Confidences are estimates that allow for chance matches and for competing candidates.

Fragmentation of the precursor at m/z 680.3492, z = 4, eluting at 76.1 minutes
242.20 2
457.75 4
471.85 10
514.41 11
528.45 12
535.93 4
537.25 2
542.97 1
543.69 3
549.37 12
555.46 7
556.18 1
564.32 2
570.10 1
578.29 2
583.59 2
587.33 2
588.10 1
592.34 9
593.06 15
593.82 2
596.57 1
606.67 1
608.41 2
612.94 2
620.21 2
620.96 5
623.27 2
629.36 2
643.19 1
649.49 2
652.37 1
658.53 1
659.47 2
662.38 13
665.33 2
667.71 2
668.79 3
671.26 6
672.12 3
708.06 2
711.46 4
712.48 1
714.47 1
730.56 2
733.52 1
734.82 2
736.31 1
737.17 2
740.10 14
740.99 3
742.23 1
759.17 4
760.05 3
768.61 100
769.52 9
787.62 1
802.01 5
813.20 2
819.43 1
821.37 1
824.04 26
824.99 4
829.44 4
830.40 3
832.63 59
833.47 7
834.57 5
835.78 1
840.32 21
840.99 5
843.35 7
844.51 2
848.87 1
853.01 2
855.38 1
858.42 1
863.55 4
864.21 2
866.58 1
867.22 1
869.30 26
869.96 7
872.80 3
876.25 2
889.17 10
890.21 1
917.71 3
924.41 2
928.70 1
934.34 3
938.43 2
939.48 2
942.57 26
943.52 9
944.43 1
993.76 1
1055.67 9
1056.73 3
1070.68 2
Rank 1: ISDERIEVIQGGSDRNDTIM[+15.9949]NIVK 99%
Modified residues: oxidation on M20
Precursor error: +0.8 ppm
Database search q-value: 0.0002
Taxon: Staphylococcus aureus
Measured neutral mass: 2717.368 Da
Order taken from the database: D3-E7, S13-K24
Assigned peaks: 711.46 y12(2+), 740.10 y13(2+), 768.61 y14(2+), 832.63 y15(2+), 889.17 y16(2+), 840.32 y22(3+), 869.30 y23(3+), 843.35 b7, 942.57 b8, 471.85 b8(2+), 1055.67 b9, 528.45 b9(2+), 592.34 b10(2+), 649.49 b12(2+), 844.51 b7 iso1, 943.52 b8 iso1, 1056.73 b9 iso1

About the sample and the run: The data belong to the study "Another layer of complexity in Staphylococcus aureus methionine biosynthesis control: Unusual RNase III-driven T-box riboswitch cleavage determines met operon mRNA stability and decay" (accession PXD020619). The sample material stems from Staphylococcus aureus subsp. aureus str. Newman. Recorded for this sample: strain: Newman; material: cells; medium: chemically defined medium without methionine; treatment: methionine addition after methionine deprivation; dose: 10 mM methionine; time: 60 min after methionine addition; method: Orbitrap Elite, label-free. Digestion enzyme: trypsin. Fragmentation type: CID. Fragment tolerance: 0.5 m/z.